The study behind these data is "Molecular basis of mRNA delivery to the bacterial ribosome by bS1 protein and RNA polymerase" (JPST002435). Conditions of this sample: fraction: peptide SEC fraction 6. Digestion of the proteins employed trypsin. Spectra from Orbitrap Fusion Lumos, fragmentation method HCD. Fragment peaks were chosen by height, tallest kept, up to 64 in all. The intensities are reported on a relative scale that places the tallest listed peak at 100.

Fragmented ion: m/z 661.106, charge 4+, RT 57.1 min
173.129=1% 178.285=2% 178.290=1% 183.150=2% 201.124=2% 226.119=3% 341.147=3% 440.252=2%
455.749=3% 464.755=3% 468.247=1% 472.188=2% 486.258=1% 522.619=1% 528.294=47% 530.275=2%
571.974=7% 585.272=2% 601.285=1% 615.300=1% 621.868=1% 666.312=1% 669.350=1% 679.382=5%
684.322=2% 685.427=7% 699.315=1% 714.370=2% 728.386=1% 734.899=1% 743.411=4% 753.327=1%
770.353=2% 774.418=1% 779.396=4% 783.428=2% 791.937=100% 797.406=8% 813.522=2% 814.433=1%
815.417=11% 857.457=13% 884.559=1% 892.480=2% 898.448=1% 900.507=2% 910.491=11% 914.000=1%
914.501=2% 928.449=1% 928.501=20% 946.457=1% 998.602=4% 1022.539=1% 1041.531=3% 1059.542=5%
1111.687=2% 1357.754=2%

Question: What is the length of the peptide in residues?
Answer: Residues: 25.

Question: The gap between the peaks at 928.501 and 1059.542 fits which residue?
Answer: Subtraction gives 131.041, which matches the residue mass of methionine (M) (131.040).

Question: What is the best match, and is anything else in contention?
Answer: LSLGDLDTLMPQDMINAKPISAAVK [very high, 99%]

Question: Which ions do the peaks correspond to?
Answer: y7 (685.427), y8 (813.522), y9 (884.559), y10 (998.602), y11 (1111.687), y12^2 (621.868), y13 (1357.754), y13^2 (679.382), y14^2 (743.411), y15^2 (791.937), y15^3 (528.294), y16^2 (857.457), y16^3 (571.974), y17^2 (914.000), y23^3 (814.433), b2 (201.124), b5 (486.258), b7 (714.370), b8 (815.417), b9 (928.501), b10 (1059.542), y14-17^2 (734.899), y15-17^2 (783.428), b5-18 (468.247), b8-18 (797.406), b9-18 (910.491), b10-18 (1041.531), a2 (173.129), a9 (900.507), internal PQ (226.119), internal PQD (341.147), internal PISAA (440.252), internal MPQD (472.188), internal PQDMI (585.272), internal PQDMIN (699.315), y17^2 isotope (914.501)

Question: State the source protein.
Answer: DNA-directed RNA polymerase subunit beta (rpoB, P0A8V4), residues 479 to 503.

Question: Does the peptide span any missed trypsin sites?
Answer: No missed sites.